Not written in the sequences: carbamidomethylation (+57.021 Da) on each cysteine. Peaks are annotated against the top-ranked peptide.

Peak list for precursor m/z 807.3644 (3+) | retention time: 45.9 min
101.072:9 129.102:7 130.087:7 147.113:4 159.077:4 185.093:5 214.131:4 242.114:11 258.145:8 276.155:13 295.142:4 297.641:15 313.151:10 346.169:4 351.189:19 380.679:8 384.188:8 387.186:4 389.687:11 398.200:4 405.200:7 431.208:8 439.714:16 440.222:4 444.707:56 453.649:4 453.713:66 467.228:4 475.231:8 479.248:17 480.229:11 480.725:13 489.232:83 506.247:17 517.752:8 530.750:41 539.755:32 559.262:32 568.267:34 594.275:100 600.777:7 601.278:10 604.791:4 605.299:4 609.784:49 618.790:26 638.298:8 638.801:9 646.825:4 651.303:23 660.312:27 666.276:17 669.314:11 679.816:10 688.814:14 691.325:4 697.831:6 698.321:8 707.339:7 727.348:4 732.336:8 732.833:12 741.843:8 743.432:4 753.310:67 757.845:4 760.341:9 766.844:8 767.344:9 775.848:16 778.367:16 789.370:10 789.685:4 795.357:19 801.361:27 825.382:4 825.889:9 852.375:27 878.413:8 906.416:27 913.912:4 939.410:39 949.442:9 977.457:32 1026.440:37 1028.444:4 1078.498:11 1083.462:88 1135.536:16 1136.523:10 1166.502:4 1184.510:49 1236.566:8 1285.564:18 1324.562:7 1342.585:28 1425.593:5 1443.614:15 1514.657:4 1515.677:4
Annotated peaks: y_1 (147.113), y_2 (276.155), y_3 (405.200), y_4 (506.247), y_5 (666.276), y_6 (753.310), y_7 (852.375), y_8 (939.410), y_9 (1026.440), y_10 (1083.462), y_11 (1184.510), y_12 (1285.564), y_13 (1342.585), y_14 (1443.614), y_15 (1514.657), y_15++ (757.845), y_18++ (913.912), b_2 (214.131), b_3 (351.189), b_4 (479.248), b_5 (594.275), b_5++ (297.641), b_6 (691.325), b_6++ (346.169), b_7 (778.367), b_7++ (389.687), b_8 (906.416), b_8++ (453.713), b_9 (977.457), b_9++ (489.232), b_10 (1078.498), b_10++ (539.755), b_11 (1135.536), b_11++ (568.267), b_12 (1236.566), b_12++ (618.790), b_13++ (669.314), b_14++ (697.831), y_1-H2O (129.102), y_1-NH3 (130.087), y_2-H2O (258.145), y_3-H2O (387.186), y_11-H2O (1166.502), y_13-H2O (1324.562), b_7-H2O (760.341), b_7-H2O++ (380.679), b_8-H2O++ (444.707), b_9-H2O++ (480.229), b_9-NH3++ (480.725), b_10-H2O++ (530.750), b_11-H2O++ (559.262), b_12-H2O++ (609.784), b_13-H2O++ (660.312), b_14-H2O++ (688.814), b_15-H2O++ (732.336), b_15-NH3++ (732.833), b_16-H2O++ (775.848), b_17-H2O++ (825.382), b_17-NH3++ (825.889), prec-H2O+++ (801.361), internal TG (159.077), internal PS (185.093), internal PSQ-H2O (295.142), internal PSQ (313.151), internal PSQA (384.188), imm(Q) (101.072)
What it could be:
- RGHQDPSQATGTTGSSVSCTEEK [high, 99%]
Modifications: only the fixed ones | Error: +1.8 ppm | Intensity explained: 84% | Bond coverage: 21 of 22 | Species: Homo sapiens | Order taken from the database: R1-G2

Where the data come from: The sample under study is from Homo sapiens. The sample: method: Q Exactive, LC-MS/MS. Fragmentation used: HCD.